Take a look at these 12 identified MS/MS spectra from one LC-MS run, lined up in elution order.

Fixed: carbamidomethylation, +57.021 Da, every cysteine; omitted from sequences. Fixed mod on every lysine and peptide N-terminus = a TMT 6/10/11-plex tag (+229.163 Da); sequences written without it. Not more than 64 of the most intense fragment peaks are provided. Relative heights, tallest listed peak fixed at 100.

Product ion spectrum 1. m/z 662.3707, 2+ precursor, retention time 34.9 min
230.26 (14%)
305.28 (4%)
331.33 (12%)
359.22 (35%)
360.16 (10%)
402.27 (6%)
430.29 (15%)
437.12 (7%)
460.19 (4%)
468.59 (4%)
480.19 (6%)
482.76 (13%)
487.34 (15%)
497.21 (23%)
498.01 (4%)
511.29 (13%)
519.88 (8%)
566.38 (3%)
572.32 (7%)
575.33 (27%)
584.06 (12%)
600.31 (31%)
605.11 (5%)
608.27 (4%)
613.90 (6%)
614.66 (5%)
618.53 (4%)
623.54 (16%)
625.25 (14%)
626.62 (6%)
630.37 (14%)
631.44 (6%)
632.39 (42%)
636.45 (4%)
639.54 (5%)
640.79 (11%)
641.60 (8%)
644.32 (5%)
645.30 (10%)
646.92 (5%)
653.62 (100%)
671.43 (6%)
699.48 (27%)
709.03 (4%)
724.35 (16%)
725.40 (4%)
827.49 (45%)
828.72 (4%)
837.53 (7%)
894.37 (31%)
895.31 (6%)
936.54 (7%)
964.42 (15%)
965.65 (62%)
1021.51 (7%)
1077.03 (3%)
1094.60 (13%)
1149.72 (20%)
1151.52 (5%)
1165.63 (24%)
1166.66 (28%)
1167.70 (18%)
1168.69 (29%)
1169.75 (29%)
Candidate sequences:
#1 Q[Deamidated]AGLVQHGQR - very high, 99%
Elemental formula: C53[13C]4H95N18[15N]O17
Calculated mass: 1322.7258 Da
Fragment assignments:
- 331.33: a1
- 359.22: b1
- 402.27: a2
- 430.29: b2
- 480.19: y4-NH3
- 487.34: b3
- 497.21: y4
- 498.01: y4 13C
- 511.29: b8++
- 572.32: a4
- 575.33: b9++
- 600.31: b4
- 608.27: y5-NH3
- 625.25: y5
- 653.62: p-H2O++
- 671.43: a5
- 699.48: b5
- 724.35: y6
- 725.40: y6 13C
- 827.49: b6
- 837.53: y7
- 894.37: y8
- 895.31: y8 13C
- 936.54: a7
- 964.42: b7
- 965.65: y9
- 1021.51: b8
- 1149.72: b9

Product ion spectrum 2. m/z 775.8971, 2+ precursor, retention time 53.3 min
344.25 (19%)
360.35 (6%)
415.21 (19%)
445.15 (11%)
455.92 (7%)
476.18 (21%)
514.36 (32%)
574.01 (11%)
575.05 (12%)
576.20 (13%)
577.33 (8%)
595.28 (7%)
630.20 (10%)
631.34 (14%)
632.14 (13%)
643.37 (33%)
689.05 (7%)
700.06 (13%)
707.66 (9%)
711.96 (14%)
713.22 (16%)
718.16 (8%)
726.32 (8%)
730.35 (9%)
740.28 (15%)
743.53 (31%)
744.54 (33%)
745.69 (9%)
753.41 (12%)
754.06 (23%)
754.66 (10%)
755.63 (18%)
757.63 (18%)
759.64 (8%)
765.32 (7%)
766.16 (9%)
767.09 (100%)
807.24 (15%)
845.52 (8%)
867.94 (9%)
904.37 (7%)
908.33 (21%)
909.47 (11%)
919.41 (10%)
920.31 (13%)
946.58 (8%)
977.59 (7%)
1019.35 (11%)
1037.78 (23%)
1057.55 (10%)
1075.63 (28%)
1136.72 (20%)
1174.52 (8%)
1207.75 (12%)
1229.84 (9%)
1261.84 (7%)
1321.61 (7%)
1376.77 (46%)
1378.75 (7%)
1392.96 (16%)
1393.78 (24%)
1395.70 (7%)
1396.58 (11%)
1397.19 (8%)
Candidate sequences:
#1 NAVQ[Deamidated]TTTEVSDR - very high, 99%
Elemental formula: C60[13C]4H108N17[15N]O26
Calculated mass: 1549.7787 Da
Fragment assignments:
- 344.25: b1
- 360.35: y3-NH3
- 415.21: b2
- 476.18: y4
- 514.36: b3
- 595.28: y11-H2O++
- 643.37: b4
- 726.32: b5-H2O
- 744.54: b5
- 745.69: b5 13C
- 767.09: p-H2O++
- 807.24: y7
- 845.52: b6
- 908.33: y8
- 909.47: y8 13C
- 946.58: b7
- 1057.55: b8-H2O
- 1075.63: b8
- 1136.72: y10
- 1174.52: b9
- 1207.75: y11
- 1261.84: b10
- 1376.77: b11

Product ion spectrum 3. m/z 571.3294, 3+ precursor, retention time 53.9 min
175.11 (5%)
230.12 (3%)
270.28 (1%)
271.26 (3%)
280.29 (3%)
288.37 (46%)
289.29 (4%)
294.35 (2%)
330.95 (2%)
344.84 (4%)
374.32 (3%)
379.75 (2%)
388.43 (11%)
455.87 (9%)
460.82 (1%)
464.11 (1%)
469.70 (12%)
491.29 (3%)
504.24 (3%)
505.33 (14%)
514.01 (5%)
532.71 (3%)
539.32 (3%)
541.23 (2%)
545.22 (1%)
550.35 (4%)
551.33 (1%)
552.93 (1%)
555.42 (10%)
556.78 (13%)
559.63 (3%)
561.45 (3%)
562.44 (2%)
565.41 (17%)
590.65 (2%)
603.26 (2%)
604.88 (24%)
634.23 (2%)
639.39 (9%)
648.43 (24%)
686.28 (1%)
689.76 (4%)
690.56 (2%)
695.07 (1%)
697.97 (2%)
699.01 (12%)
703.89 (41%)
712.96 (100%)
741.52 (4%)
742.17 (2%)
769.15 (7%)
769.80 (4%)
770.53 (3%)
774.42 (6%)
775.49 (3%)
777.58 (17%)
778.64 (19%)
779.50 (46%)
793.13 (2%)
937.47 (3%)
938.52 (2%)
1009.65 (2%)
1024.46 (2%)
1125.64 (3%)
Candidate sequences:
#1 KTSYAQASQ[Deamidated]LR - very high, 99%
Elemental formula: C69[13C]8H128N18[15N]2O23
Calculated mass: 1710.9670 Da
Fragment assignments:
- 175.11: y1
- 271.26: y2-NH3
- 288.37: y5++ or y2
- 294.35: b1++
- 344.84: b2++
- 388.43: b3++
- 469.70: y8++ or b4++
- 504.24: y4
- 505.33: b5++
- 565.41: p-H2O+++
- 604.88: b7++
- 639.39: b8-H2O++
- 648.43: b8++
- 703.89: b9-H2O++
- 712.96: b9++
- 774.42: y7
- 937.47: y8
- 1009.65: b5
- 1024.46: y9
- 1125.64: y10

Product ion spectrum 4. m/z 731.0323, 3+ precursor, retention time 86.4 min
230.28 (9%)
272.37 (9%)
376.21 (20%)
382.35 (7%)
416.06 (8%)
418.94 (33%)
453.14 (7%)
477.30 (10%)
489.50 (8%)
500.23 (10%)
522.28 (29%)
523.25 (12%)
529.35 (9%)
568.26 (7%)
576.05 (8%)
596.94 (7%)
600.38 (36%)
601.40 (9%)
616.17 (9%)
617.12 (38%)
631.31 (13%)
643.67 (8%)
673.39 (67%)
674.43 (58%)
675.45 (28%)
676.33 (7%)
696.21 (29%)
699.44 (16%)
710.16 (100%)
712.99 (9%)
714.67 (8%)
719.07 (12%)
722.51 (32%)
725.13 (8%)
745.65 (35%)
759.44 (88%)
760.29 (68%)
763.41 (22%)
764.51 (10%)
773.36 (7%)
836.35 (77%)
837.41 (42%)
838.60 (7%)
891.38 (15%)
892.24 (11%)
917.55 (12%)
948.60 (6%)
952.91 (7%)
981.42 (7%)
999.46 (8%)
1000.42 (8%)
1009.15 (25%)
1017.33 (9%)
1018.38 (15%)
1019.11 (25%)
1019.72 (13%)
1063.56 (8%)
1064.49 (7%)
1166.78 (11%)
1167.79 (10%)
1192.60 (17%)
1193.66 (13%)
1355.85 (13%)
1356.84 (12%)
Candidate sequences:
#1 SVLAYQGDEYPGCPHLR - very high, 99%
Elemental formula: C94[13C]4H148N25[15N]O29S
Calculated mass: 2190.0731 Da
Specificity: one end was not made by the enzyme
Fragment assignments:
- 382.35: b5++
- 418.94: y7++
- 500.23: y8++
- 522.28: y4
- 523.25: y4 13C
- 529.35: b3
- 596.94: b9++
- 600.38: b4
- 601.40: b4 13C
- 714.67: y12++
- 725.13: p-H2O+++
- 763.41: b5
- 764.51: b5 13C
- 836.35: y7
- 837.41: y7 13C
- 891.38: b6
- 948.60: b7
- 952.91: b15++
- 999.46: y8
- 1009.15: b16++
- 1063.56: b8
- 1192.60: b9
- 1193.66: b9 13C

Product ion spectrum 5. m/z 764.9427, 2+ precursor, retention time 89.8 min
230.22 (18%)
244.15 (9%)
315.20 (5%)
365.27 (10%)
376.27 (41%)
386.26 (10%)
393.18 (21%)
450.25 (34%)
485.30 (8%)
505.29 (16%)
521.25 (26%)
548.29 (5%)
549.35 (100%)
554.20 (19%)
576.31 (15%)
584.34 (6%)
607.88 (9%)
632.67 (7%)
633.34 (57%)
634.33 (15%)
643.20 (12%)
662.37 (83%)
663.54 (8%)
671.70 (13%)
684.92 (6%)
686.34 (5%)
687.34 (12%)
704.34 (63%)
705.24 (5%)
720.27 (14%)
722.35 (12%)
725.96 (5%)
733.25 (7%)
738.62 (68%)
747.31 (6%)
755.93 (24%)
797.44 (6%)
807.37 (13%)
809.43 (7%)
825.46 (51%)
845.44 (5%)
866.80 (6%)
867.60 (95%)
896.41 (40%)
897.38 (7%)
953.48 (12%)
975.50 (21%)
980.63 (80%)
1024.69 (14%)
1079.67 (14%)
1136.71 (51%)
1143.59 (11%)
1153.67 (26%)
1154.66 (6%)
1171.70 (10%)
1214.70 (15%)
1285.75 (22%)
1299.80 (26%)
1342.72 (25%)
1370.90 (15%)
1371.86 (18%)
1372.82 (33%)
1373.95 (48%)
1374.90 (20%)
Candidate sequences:
#1 YGVIYAGAQ[Deamidated]K - very high, 99%
Elemental formula: C66[13C]8H115N13[15N]2O19
Calculated mass: 1527.8703 Da
Fragment assignments:
- 365.27: a1
- 376.27: y1
- 393.18: b1
- 450.25: b2
- 505.29: y2
- 521.25: a3
- 549.35: b3
- 576.31: y3
- 633.34: y4
- 634.33: y4 13C
- 662.37: b4
- 663.54: b4 13C
- 686.34: y5-H2O
- 687.34: y5-NH3
- 704.34: y5
- 705.24: y5 13C
- 755.93: p-H2O++
- 797.44: a5
- 807.37: b5-H2O
- 825.46: b5
- 867.60: y6
- 896.41: b6
- 897.38: b6 13C
- 953.48: b7
- 980.63: y7
- 1024.69: b8
- 1079.67: y8
- 1136.71: y9
- 1153.67: b9
- 1154.66: b9 13C

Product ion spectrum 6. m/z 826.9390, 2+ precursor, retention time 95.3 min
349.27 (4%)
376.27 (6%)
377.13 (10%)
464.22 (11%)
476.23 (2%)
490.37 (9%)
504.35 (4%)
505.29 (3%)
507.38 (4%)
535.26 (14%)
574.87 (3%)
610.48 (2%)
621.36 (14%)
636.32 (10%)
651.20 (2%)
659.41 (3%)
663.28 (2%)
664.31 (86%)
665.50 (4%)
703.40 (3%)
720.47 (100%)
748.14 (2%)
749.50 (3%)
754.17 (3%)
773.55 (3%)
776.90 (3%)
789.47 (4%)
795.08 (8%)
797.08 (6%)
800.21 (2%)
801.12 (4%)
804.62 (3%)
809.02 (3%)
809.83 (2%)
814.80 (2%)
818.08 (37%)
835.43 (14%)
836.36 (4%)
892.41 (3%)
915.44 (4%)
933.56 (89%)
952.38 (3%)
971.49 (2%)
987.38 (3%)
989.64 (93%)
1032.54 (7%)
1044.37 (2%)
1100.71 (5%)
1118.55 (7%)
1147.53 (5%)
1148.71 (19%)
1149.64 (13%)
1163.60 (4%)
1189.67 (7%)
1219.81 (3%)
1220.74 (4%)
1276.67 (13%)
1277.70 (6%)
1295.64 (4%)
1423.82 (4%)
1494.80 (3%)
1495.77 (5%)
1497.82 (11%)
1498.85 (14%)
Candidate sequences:
#1 FSAEPGN[Deamidated]VMNK - very high, 99%
Elemental formula: C67[13C]8H119N15[15N]2O22S
Calculated mass: 1651.8645 Da
Fragment assignments:
- 349.27: a1
- 376.27: y1
- 377.13: b1
- 464.22: b2
- 490.37: y2
- 507.38: a3
- 535.26: b3
- 621.36: y3
- 636.32: a4
- 664.31: b4
- 665.50: b4 13C
- 703.40: y4-NH3
- 720.47: y4
- 818.08: p-H2O++
- 835.43: y5
- 836.36: y5 13C
- 892.41: y6
- 915.44: b7-H2O
- 933.56: b7
- 971.49: y7-H2O
- 989.64: y7
- 1032.54: b8
- 1118.55: y8
- 1163.60: b9
- 1189.67: y9
- 1276.67: y10

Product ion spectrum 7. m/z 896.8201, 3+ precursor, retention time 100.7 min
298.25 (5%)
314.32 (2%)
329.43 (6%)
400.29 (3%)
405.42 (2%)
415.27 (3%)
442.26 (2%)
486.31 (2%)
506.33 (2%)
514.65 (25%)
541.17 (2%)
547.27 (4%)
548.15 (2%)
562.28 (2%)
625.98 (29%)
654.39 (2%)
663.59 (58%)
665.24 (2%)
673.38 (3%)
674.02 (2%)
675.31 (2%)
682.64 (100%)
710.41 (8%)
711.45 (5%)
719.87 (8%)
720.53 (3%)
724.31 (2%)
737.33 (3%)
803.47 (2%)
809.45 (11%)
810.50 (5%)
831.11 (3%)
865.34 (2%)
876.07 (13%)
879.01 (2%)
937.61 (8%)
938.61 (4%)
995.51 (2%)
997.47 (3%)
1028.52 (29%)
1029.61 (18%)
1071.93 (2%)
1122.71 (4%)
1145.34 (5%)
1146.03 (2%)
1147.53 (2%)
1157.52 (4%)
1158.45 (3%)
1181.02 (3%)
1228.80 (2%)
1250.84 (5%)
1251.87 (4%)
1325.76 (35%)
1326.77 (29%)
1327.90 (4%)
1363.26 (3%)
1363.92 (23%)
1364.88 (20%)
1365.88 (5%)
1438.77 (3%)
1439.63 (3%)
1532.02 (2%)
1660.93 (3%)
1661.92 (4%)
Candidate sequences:
#1 GQVPVVQGQQLPAEPQQQFAGPR - very high, 99%
Elemental formula: C116[13C]4H191N34[15N]O35
Calculated mass: 2687.4346 Da
Specificity: one end was not made by the enzyme
Fragment assignments:
- 400.29: y4
- 415.27: b2
- 514.65: y9++ or b3
- 547.27: y5
- 548.15: y5 13C
- 625.98: b10++
- 663.59: y12++
- 675.31: y6
- 682.64: b11++
- 710.41: b5
- 719.87: y13++
- 803.47: y7
- 809.45: b6
- 810.50: b6 13C
- 831.11: b14++
- 937.61: b7
- 938.61: b7 13C
- 1028.52: y9
- 1029.61: y9 13C
- 1071.93: b18++
- 1122.71: b9
- 1145.34: b19++
- 1157.52: y10
- 1158.45: y10 13C
- 1228.80: y11
- 1250.84: b10
- 1251.87: b10 13C
- 1325.76: y12
- 1326.77: y12 13C
- 1363.92: b11
- 1364.88: b11 13C
- 1438.77: y13
- 1439.63: y13 13C
- 1532.02: b13
- 1660.93: b14

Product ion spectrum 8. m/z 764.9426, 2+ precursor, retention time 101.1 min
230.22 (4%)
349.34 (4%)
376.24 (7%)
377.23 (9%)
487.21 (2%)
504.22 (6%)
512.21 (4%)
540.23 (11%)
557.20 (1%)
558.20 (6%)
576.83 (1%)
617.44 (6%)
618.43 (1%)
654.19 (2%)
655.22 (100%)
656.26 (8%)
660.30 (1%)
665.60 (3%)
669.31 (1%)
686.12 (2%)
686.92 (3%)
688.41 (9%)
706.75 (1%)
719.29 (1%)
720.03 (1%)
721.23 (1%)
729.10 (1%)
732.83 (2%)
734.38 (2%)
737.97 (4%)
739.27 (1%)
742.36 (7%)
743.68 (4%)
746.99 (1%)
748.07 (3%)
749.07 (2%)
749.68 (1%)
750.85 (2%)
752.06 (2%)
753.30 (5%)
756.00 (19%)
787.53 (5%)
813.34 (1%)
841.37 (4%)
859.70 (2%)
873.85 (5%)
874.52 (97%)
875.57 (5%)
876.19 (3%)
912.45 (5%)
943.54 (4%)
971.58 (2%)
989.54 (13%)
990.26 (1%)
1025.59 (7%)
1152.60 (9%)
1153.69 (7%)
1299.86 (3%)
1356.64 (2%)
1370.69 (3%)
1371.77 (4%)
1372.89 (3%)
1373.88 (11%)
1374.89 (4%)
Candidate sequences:
#1 FYN[Deamidated]SVAIQK - very high, 98%
Elemental formula: C66[13C]8H115N13[15N]2O19
Calculated mass: 1527.8703 Da
Fragment assignments:
- 349.34: a1
- 376.24: y1
- 377.23: b1
- 504.22: y2
- 512.21: a2
- 540.23: b2
- 617.44: y3
- 618.43: y3 13C
- 655.22: b3
- 656.26: b3 13C
- 688.41: y4
- 742.36: b4
- 756.00: p-H2O++
- 787.53: y5
- 841.37: b5
- 874.52: y6
- 875.57: y6 13C
- 912.45: b6
- 971.58: y7-H2O
- 989.54: y7
- 1025.59: b7
- 1152.60: y8

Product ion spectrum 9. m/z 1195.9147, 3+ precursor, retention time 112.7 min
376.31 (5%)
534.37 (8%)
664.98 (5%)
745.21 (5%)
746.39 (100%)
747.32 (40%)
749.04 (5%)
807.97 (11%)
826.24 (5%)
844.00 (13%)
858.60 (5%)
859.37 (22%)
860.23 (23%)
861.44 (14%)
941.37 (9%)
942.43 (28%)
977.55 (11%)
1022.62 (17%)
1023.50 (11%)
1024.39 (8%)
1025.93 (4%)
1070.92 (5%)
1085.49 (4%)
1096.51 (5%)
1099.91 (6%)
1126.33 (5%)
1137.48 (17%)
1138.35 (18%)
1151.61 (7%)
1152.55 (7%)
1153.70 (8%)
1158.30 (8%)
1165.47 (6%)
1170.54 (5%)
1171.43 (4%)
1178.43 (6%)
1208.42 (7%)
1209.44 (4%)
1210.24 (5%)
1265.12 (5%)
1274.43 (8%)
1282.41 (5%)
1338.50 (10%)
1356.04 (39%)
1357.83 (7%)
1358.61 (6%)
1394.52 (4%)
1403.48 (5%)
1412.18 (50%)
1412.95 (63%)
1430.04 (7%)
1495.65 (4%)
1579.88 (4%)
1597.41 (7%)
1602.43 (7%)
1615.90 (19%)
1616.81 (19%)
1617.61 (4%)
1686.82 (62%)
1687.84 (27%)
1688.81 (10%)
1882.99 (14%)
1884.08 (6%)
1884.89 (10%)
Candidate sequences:
#1 AGGPAGADDGATSTADAAPVSSTEM[Oxidation]EYLPDSAK as its M+1 isotope - high, 90%
Elemental formula: C144[13C]8H240N36[15N]2O59S
Calculated mass: 3583.6878 Da
Fragment assignments:
- 376.31: y1
- 534.37: y3
- 746.39: y5
- 747.32: y5 13C
- 844.00: b18++
- 859.37: y6
- 941.37: b9
- 942.43: b20++
- 1022.62: y7
- 1023.50: y7 13C
- 1151.61: y8
- 1170.54: b12
- 1171.43: b12 13C
- 1282.41: b26++
- 1615.90: y12 or b17
- 1686.82: b18
- 1687.84: b18 13C
- 1882.99: b20
- 1884.08: b20 13C

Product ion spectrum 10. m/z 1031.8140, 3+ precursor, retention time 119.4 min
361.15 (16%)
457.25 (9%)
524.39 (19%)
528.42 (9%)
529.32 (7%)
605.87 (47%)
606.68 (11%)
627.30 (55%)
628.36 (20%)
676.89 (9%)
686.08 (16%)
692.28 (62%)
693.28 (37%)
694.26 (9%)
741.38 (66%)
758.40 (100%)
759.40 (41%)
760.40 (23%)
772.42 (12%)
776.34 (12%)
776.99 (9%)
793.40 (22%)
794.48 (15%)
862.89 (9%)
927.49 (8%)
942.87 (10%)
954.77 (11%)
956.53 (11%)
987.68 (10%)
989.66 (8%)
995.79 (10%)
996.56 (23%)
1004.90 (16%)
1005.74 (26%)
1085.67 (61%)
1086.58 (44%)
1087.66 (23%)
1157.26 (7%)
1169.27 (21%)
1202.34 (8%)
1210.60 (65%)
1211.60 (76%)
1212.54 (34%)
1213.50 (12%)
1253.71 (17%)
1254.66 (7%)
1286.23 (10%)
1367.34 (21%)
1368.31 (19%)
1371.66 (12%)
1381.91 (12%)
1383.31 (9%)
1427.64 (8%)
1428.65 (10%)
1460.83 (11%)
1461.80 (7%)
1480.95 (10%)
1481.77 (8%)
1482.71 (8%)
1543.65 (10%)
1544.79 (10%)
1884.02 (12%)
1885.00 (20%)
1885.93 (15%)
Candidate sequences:
#1 GAVAVMPTEPAQVADGCPCCTPAYWR - very high, 99%
Elemental formula: C130[13C]4H206N35[15N]O40S4
Calculated mass: 3092.4179 Da
Specificity: one end was not made by the enzyme
Fragment assignments:
- 361.15: y2
- 457.25: b3
- 524.39: y3
- 528.42: b4
- 605.87: y9++
- 627.30: b5
- 628.36: b5 13C
- 686.08: y10++
- 692.28: y5
- 741.38: b13++
- 758.40: b6
- 759.40: b6 13C
- 776.34: b14++ or y6-NH3
- 793.40: y6
- 862.89: b16++
- 942.87: b17++
- 956.53: b8 or y16++
- 1004.90: y17++
- 1085.67: b9
- 1086.58: b9 13C
- 1210.60: y9
- 1253.71: b11
- 1254.66: b11 13C
- 1367.34: b24++
- 1381.91: b12
- 1427.64: y11
- 1480.95: b13
- 1481.77: b13 13C
- 1884.02: b17

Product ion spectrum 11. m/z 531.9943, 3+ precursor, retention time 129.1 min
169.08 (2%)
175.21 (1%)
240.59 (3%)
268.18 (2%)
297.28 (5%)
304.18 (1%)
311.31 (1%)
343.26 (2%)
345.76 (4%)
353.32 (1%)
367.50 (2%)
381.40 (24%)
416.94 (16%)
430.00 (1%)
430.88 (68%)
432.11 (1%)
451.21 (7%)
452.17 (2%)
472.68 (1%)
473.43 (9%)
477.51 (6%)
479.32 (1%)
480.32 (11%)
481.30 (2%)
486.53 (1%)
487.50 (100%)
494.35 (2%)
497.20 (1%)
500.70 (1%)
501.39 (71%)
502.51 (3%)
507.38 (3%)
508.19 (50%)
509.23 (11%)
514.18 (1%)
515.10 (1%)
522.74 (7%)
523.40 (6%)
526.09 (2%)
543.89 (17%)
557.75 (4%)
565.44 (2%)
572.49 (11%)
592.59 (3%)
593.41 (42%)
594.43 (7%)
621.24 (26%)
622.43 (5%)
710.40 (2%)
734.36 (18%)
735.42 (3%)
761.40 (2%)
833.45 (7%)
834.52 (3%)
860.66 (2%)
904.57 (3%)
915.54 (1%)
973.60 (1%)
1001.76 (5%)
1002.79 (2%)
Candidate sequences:
#1 LHLPAVLLGFQ[Deamidated]R - very high, 99%
Elemental formula: C73[13C]4H125N18[15N]O17
Calculated mass: 1592.9605 Da
Fragment assignments:
- 240.59: b2++
- 297.28: b3++
- 345.76: b4++
- 381.40: b5++
- 416.94: y7++
- 430.88: b6++
- 451.21: y3
- 452.17: y3 13C
- 480.32: b2
- 481.30: b2 13C
- 487.50: b7++
- 501.39: y9++
- 508.19: y4
- 509.23: y4 13C
- 543.89: b8++
- 557.75: y10++
- 572.49: b9++
- 593.41: b3
- 594.43: b3 13C
- 621.24: y5
- 622.43: y5 13C
- 734.36: y6
- 735.42: y6 13C
- 761.40: b5
- 833.45: y7
- 834.52: y7 13C
- 860.66: b6
- 904.57: y8
- 973.60: b7

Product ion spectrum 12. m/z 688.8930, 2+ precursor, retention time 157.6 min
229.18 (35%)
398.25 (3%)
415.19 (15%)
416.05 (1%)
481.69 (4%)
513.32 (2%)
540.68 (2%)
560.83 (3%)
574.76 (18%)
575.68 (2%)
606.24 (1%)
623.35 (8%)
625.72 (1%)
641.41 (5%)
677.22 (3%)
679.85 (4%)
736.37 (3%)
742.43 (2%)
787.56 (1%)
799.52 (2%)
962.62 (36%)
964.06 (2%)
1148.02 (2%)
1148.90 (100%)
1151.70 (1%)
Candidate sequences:
#1 LAVQTGYWPL - very high, 99%
Elemental formula: C64[13C]4H102N13[15N]O16
Calculated mass: 1375.7703 Da
Specificity: one end was not made by the enzyme
Fragment assignments:
- 229.18: y2
- 398.25: y3-NH3
- 415.19: y3
- 416.05: y3 13C
- 513.32: b3
- 623.35: b4-H2O
- 641.41: b4
- 679.85: p-H2O++
- 736.37: y6
- 742.43: b5
- 799.52: b6
- 962.62: b7

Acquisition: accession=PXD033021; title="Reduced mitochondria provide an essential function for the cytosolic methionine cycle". The sample derives from Paratrimastix pyriformis. The sample: material: cells; tmt channels: differential centrifugation subcellular fractions (LOPIT). Digest: trypsin. Run on Orbitrap Fusion, fragmented with CID. MS2 resolution: low (0.5 m/z tolerance).